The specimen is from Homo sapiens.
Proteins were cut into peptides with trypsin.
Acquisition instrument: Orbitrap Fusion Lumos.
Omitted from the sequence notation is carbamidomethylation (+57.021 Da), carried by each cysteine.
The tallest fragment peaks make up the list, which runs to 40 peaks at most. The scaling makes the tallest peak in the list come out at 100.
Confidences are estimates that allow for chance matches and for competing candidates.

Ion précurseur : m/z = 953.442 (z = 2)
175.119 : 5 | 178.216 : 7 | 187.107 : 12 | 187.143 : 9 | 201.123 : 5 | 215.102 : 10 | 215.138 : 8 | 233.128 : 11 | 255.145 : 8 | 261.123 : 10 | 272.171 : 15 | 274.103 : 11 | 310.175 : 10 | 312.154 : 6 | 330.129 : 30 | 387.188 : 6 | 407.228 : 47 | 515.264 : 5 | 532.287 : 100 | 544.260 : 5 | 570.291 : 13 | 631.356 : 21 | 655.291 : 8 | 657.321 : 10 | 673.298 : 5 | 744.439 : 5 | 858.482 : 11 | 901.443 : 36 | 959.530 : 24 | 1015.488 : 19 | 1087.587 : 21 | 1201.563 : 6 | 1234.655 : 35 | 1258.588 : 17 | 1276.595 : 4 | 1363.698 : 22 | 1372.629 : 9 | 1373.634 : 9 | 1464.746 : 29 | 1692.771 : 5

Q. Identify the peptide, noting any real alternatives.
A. LTGDFNGWNPFSYPYK - confident

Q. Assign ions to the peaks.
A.
187.143  a2
215.138  b2
274.103  TGD internal
310.175  y2
387.188  b4
407.228  y3
570.291  y4
657.321  y5
901.443  y7
1015.488  y8
1201.563  y9
1258.588  y10
1372.629  y11
1373.634  y11 iso1

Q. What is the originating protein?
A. 1,4-alpha-glucan-branching enzyme (GBE1, Q04446), residues 100 to 115.

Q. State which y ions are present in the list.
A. y2, y3, y4, y5, y7, y8, y9, y10 and y11.